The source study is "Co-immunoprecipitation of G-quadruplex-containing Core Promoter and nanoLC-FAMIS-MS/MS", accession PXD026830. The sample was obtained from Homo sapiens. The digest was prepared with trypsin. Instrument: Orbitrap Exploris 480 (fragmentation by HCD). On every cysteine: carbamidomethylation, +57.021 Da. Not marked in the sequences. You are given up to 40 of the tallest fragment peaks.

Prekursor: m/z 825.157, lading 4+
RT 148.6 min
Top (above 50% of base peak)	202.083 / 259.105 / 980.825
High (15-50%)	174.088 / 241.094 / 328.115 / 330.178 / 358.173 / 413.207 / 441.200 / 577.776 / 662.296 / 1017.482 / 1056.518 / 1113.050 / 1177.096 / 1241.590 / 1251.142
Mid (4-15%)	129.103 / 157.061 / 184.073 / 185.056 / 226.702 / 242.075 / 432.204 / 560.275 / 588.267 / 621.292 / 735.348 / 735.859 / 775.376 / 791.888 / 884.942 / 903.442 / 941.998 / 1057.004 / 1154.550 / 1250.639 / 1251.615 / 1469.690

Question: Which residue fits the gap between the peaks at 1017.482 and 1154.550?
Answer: The gap is 137.068, which matches histidine (H), residue mass 137.059.

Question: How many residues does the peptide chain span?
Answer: Peptide length = 29 residues.

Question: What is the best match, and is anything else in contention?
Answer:
#1 NSGVPDDIFKLDDLSVLDLSHNQLTECPR, 0.99

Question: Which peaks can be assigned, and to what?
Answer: a2+ (174.088), b2-H2O+ (184.073), b2-NH3+ (185.056), b2+ (202.083), b3-H2O+ (241.094), b3-NH3+ (242.075), b3+ (259.105), int. PDD (328.115), a4+ (330.178), b4+ (358.173), y3+ (432.204), int. PDDI (441.200), y9++ (577.776), int. PDDIF (588.267), y10++ (621.292), y5+ (662.296), y12++ (735.348), y6+ (775.376), y13++ (791.888), y15++ (884.942), y7+ (903.442), y25+++ (980.825), y8+ (1017.482), y18++ (1056.518), y19++ (1113.050), y9+ (1154.550), y20++ (1177.096), y10+ (1241.590), y21++ (1250.639), y21++ M+1 (1251.142), y12+ (1469.690)

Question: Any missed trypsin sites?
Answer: Missed sites: 1, after K10.

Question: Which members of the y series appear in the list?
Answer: y3, y5, y6, y7, y8, y9, y10, y12, y13, y15, y18, y19, y20, y21 and y25.

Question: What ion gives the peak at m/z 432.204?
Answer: The annotation at m/z 432.204 is y3+, which stands for the last 3 residues (CPR), charge 1+.